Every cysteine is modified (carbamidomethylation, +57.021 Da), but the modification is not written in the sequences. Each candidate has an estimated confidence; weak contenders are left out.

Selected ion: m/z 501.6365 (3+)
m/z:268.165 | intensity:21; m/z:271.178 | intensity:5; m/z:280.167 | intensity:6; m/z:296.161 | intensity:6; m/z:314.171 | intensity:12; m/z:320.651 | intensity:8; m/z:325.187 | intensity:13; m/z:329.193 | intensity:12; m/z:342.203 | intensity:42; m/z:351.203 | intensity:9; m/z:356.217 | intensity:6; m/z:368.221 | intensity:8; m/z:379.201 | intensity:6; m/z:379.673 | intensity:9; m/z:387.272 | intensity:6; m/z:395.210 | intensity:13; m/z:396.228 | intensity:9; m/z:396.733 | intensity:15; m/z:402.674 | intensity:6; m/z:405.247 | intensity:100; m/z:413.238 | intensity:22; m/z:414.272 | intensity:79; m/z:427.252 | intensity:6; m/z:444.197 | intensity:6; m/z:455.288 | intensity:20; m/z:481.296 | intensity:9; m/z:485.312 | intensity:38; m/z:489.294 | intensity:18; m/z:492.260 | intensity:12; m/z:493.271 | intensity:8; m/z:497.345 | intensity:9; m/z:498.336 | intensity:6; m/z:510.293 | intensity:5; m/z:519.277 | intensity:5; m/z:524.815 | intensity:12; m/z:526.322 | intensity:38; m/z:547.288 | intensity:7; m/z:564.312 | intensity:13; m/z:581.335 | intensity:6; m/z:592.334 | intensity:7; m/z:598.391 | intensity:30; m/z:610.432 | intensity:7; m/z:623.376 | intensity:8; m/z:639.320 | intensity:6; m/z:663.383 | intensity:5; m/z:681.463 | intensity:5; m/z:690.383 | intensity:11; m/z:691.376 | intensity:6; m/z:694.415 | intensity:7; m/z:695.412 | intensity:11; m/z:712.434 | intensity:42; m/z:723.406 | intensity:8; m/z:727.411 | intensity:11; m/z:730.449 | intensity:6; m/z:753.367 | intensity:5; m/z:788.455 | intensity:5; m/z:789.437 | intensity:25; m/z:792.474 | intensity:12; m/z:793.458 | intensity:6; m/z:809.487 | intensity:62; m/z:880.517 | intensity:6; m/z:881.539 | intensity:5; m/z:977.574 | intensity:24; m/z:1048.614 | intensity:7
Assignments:
- internal PAV, 268.17
- internal EIA-H2O, 296.16
- internal EIA, 314.17
- internal PNL, 325.19
- b3, 342.20
- internal IEI, 356.22
- y8-NH3++, 396.73
- y8++, 405.25
- y4, 414.27
- internal IEIA, 427.25
- b4, 455.29
- y5, 485.31
- y10++, 489.29
- y11++, 524.82
- b5, 526.32
- internal PAPNLA, 564.31
- y6, 598.39
- b6, 623.38
- b7, 694.42
- y7-NH3, 695.41
- y7, 712.43
- y8, 809.49
- y9, 880.52
- y10, 977.57
- y11, 1048.61
ID: VIEIAPAPNLAPAVK
Certainty: very high
PTMs: none
Precursor error: +0.6 ppm
From protein: Pyruvate carboxylase (pyc, Q1D5L2)
Location: 246-260
Precursor neutral mass: 1501.888 Da
Stretches of unproven order: V1-E3, P12-K15

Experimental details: The specimen is from Myxococcus xanthus DK 1622. Digestion was done with trypsin. Data were collected with HCD fragmentation on Orbitrap Exploris 480.